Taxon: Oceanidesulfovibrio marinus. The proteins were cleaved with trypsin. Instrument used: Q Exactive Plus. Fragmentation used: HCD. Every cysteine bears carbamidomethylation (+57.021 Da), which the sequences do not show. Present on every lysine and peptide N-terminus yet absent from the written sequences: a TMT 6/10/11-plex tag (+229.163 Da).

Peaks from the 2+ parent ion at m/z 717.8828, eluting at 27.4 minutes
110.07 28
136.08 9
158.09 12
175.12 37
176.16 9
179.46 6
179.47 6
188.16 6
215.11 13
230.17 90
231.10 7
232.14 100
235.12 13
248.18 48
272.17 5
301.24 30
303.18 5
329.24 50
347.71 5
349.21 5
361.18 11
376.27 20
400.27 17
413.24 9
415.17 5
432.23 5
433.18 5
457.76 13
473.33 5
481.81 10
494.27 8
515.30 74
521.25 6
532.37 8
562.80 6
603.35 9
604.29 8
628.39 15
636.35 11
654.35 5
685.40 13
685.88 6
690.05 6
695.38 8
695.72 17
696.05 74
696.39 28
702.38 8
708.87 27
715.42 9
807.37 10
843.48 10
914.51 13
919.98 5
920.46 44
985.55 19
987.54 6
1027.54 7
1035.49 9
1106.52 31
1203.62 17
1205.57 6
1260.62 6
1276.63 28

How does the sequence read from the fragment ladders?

Precursor (2+) at m/z 717.8828: neutral mass 1433.751 Da.

We read the y series from the C-terminus, starting from water plus a proton (19.018):
y1 175.12: +156.10 = R
y2 232.14: +57.02 = G
y? 521.25: +289.11 = an unassigned stretch
y? 807.37: +286.12 = an unassigned stretch
y? 920.46: +113.09 = L/I
y? 1035.49: +115.03 = D
y? 1106.52: +71.03 = A
From the final y ion to the whole peptide (MH+): 328.24 = V with the terminal +229.16

Reading the b ions from the N-terminus, with a proton (1.007) as the start:
b1 329.24: +328.23 = V with the terminal +229.16
b2 400.27: +71.03 = A
b3 515.30: +115.03 = D
b4 628.39: +113.09 = L/I
b5 715.42: +87.03 = S
b6 843.48: +128.06 = Q
b7 914.51: +71.03 = A
b8 985.55: +71.04 = A
b? 1203.62: +218.07 = a gap that fits A + M(+15.99), or M + S (order open)
From the last b ion to the whole peptide (MH+ - H2O): 213.13 = a gap that fits G + R, or N + V (order open)

Combined: VADLSQAA[gap 218.07]GR. These steps give only the mass of each gap. L stands for leucine or isoleucine, which have the same mass.

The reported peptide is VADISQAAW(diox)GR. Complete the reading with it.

218.07 = W(diox) (calculated 218.069)
Total: 1433.747 Da calculated, 1433.751 Da from the precursor.

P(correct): 90%
Fragment annotation: y2+ (232.14) | whole tag (230.17) | b3+ (515.30) | b1+ (329.24) | y8+ (920.46) | y1+ (175.12) | y10+ (1106.52) | a1+ (301.24) | prec-H2O++ (708.87) | b8+ (985.55) | b9+ (1203.62) | b2+ (400.27) | b4+ (628.39) | b7+ (914.51) | y2-NH3+ (215.11) | y1-NH3+ (158.09) | y7+ (807.37) | b6+ (843.48) | y9+ (1035.49) | b5+ (715.42) | y4+ (521.25) | y3-NH3+ (433.18)